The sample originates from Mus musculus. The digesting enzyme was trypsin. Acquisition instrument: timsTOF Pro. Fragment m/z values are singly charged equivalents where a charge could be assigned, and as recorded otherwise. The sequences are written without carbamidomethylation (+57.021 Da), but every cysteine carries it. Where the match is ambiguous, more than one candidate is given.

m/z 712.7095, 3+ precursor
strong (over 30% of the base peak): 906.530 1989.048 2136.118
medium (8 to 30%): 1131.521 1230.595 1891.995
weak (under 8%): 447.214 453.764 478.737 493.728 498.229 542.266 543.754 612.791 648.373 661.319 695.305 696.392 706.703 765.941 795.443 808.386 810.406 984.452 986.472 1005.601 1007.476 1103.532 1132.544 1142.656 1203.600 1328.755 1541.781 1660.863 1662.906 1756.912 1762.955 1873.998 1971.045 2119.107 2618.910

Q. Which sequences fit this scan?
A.
#1 FPETGYLWHVPLTFITSK | firm

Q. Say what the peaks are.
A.
- 696.392: y6
- 906.530: y8 +PL
- 453.764: y8++
- 1005.601: y9 +V
- 1142.656: y10 +H
- 1762.955: y15
- 1891.995: y16 +E
- 1989.048: y17 +P
- 695.305: b6
- 808.386: b7 +L
- 1131.521: b9 +WH
- 1230.595: b10 +V
- 1541.781: b13 +PLT
- 1873.998: y16-H2O
- 1971.045: y17-H2O
- 1103.532: a9
- 706.703: p-H2O+++
- 2136.118: p
- 661.319: int(PETGYL)

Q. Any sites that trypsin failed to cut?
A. Missed sites: 0.

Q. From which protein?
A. Endoplasmic reticulum aminopeptidase 1 (Erap1, Q9EQH2), residues 545 to 562.

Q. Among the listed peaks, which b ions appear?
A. b6, b7, b9, b10 and b13.